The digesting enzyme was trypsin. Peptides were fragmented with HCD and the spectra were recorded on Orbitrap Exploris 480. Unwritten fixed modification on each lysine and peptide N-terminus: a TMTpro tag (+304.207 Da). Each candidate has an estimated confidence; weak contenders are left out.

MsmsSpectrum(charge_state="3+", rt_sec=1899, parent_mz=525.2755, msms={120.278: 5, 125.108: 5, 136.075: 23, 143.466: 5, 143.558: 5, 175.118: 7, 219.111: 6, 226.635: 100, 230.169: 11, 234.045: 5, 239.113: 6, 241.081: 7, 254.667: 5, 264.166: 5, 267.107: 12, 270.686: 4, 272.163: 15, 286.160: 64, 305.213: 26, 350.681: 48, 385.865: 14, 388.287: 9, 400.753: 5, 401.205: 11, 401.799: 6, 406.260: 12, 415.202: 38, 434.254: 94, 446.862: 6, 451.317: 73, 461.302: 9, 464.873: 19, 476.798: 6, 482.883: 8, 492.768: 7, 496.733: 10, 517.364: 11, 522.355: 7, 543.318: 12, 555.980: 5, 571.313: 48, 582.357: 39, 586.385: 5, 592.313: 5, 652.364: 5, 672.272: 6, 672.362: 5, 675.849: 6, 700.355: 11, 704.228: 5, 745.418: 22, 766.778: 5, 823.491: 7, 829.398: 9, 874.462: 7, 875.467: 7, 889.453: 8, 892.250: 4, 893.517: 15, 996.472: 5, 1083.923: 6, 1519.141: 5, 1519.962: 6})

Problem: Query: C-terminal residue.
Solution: The residue is lysine (K).

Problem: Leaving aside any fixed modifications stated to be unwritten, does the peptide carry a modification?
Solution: No, there is none to report.

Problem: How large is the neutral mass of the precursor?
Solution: Subtract 1.00728 from the m/z and multiply the result by 3: 1572.805 Da.

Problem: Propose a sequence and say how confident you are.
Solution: EHEEYMK - 99%

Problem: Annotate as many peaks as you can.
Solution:
434.254 → b1
451.317 → y1
286.160 → b2(2+)
571.313 → b2
350.681 → b3(2+)
582.357 → y2
415.202 → b4(2+)
305.213 → intact tag
136.075 → Y immonium
745.418 → y3
267.107 → int. HE
406.260 → a1
543.318 → a2
700.355 → b3
496.733 → b5(2+)
829.398 → b4
875.467 → y4 iso1
874.462 → y4
239.113 → int. HE-CO
672.362 → a3

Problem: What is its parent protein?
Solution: Protein-L-isoaspartate O-methyltransferase domain-containing protein 2 (Pcmtd2, Q8BHD8), residues 172 to 178.